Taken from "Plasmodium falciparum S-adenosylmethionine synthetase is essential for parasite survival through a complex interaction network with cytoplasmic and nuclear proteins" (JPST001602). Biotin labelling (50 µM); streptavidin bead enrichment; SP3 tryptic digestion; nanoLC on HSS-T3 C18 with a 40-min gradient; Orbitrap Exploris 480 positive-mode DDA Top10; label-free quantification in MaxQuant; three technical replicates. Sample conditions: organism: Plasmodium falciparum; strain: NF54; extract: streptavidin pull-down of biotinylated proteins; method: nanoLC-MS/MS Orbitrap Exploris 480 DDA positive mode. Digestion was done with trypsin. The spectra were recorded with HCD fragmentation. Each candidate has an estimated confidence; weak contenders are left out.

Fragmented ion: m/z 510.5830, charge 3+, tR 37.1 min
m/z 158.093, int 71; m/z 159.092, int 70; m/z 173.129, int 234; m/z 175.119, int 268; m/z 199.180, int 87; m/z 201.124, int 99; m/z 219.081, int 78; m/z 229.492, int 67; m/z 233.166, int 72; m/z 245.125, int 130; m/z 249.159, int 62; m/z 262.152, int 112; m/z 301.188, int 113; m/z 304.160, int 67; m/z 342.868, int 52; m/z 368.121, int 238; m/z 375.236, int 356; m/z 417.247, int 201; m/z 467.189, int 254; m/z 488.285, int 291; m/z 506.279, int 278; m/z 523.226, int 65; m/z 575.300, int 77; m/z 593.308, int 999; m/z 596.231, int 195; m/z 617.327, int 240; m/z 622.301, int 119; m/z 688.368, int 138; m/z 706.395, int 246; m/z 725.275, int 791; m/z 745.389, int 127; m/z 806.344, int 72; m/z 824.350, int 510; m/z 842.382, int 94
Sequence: DDHVEEVLSMLSR
Match probability: 99%
Modifications: none; Molecular formula: C63H104N18O24S; Calculated monoisotopic mass: 1528.7192 Da; Precursor mass error: +5.2 ppm; Precursor neutral mass: 1528.727 Da
What each peak is: y5 593.308, b6 725.275, b7 824.350, y3 375.236, y4 506.279, y1 175.119, b4 467.189, y6 706.395, b3 368.121, int(LS-CO) 173.129, b5 596.231, y2-NH3 245.125, y2 262.152, int(LS) 201.124, int(SM) 219.081, y5-H2O 575.300, y1-NH3 158.093